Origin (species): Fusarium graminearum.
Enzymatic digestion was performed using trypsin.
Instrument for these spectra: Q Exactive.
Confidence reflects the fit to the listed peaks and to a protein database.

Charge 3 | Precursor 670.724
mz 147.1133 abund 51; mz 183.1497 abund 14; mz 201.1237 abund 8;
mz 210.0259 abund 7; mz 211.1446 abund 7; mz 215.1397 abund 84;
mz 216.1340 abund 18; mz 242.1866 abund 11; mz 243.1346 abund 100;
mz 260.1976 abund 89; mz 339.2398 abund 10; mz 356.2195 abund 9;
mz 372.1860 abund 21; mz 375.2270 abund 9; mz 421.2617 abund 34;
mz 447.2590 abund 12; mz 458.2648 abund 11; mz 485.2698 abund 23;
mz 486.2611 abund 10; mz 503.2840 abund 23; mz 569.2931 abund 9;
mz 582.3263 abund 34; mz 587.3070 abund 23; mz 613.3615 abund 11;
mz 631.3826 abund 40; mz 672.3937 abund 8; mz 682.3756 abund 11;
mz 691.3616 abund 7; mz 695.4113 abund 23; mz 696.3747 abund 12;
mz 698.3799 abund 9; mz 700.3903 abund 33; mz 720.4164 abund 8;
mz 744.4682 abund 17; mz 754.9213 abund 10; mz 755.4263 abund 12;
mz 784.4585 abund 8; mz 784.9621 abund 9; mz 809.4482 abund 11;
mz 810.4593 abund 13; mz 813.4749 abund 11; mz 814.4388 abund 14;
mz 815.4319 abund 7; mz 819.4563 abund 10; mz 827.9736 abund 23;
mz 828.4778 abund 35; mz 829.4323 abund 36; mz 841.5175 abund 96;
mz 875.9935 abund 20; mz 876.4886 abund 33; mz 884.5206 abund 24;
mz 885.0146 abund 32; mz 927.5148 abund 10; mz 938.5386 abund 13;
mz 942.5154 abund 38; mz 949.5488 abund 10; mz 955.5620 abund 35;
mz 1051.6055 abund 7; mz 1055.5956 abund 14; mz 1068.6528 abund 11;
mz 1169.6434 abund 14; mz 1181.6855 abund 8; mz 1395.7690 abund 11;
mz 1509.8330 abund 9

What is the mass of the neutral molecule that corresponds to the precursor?
Mass (neutral) 2009.150 Da, computed as (m/z − 1.00728) × 3.

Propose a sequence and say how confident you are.
LEISKEELLNPIKQDIK, confident

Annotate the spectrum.
y1 147.1133, y2 260.1976, y3 375.2270, y4 503.2840, y5 631.3826, y6 744.4682, y7 841.5175, y7++ 421.2617, y8 955.5620, y9 1068.6528, y12++ 720.4164, y13++ 784.4585, y14++ 827.9736, y15++ 884.5206, b2 243.1346, b3 356.2195, b6 700.3903, b7 829.4323, b8 942.5154, b9 1055.5956, b10 1169.6434, b15++ 875.9935, y2-H2O 242.1866, y4-H2O 485.2698, y4-NH3 486.2611, y8-NH3 938.5386, y14-NH3++ 819.4563, b6-H2O 682.3756, a2 215.1397, a6 672.3937, int PI-CO 183.1497, int IS 201.1237, int PI 211.1446, int SK 216.1340, int PIK 339.2398, int KQD 372.1860, int EISK 458.2648, int PIKQD 582.3263, int PIKQDI 695.4113, y13++ M+1 784.9621, y14++ M+1 828.4778, b15++ M+1 876.4886, y15++ M+1 885.0146

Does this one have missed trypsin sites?
After K5 and K13; 2 in total.

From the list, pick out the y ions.
y1, y2, y3, y4, y5, y6, y7, y8, y9, y12, y13, y14 and y15.

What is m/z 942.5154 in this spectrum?
That peak, m/z 942.5154, is b8: the first 8 residues (LEISKEEL), charge 1+.